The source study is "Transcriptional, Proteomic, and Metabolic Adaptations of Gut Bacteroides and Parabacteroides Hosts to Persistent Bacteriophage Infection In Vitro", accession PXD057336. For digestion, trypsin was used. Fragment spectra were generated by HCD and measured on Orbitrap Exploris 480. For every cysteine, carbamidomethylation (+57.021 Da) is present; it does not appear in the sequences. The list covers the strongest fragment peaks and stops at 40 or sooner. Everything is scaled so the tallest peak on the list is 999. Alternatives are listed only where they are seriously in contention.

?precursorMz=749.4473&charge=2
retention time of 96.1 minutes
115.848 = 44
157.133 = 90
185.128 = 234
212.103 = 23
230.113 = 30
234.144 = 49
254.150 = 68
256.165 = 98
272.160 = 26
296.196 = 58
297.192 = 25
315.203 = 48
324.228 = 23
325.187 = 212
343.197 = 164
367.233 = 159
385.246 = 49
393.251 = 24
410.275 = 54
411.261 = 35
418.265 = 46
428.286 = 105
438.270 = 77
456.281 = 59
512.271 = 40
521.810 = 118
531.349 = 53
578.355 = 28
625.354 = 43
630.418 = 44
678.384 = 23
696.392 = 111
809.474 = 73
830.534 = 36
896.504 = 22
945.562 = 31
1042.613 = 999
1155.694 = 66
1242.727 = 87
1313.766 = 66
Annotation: y_2+ 234.144; y_4+ 418.265; y_5+ 531.349; y_6+ 630.418; y_8+ 830.534; y_9+ 945.562; y_10+ 1042.613; y_10++ 521.810; y_11+ 1155.694; y_11++ 578.355; y_12+ 1242.727; y_13+ 1313.766; b_2+ 185.128; b_3+ 256.165; b_4+ 343.197; b_5+ 456.281; b_4-H2O+ 325.187; b_5-H2O+ 438.270; a_2+ 157.133; a_4+ 315.203; a_5+ 428.286; int. AAS-H2O 212.103; int. AAS 230.113; int. ASL-H2O 254.150; int. ASL 272.160; int. LAIS 385.246; int. PDTVV 512.271; int. PDTVVL 625.354
Top candidate: LAASLPDTVVLAISK - confident
Modified residues: none; Precursor mass error: -0.9 ppm; Bonds covered: 10 of 14; Species: Bacteroides intestinalis; Measured neutral mass: 1496.880 Da